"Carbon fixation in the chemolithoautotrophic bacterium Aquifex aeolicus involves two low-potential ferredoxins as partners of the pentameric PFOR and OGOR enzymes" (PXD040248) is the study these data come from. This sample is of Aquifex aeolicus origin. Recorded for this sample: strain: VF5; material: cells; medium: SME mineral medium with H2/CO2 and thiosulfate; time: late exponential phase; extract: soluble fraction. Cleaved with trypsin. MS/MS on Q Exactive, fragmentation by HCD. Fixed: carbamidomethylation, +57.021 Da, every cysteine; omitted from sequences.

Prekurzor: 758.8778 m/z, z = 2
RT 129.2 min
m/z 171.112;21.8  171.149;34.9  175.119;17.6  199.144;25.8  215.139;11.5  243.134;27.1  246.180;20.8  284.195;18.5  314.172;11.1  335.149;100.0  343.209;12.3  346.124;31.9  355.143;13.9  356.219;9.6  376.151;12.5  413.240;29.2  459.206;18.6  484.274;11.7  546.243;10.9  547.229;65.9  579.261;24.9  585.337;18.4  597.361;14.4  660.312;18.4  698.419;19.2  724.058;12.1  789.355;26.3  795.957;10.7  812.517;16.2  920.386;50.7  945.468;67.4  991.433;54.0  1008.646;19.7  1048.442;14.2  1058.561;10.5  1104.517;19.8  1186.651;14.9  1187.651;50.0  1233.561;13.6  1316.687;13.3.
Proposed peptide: AVLELAMEIPN(deam)CR (very high)
PTMs: deamidation on N11
Molecular formula: C64H109N17O21S2
Monoisotopic mass: 1515.7425 Da
Error: -1.0 ppm
Intensity explained: 46%
Cleavages seen: 10 of 12
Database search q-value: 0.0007
Protein: 2-oxoglutarate:ferredoxin oxidoreductase (aq_1166, O67228)
Taxon: Aquifex aeolicus
Precursor neutral mass: 1515.741 Da
Order taken from the database: A1-V2, P10-N11
Interpreted peaks:
- 335.149: y2
- 547.229: y4
- 991.433: y8
- 413.240: b4
- 243.134: internal LE
- 789.355: y6
- 171.112: b2
- 1104.517: y9
- 284.195: b3
- 660.312: y5
- 175.119: y1
- 597.361: b6
- 1233.561: y10
- 215.139: internal LE-28
- 314.172: internal ELA
- 356.219: internal LEL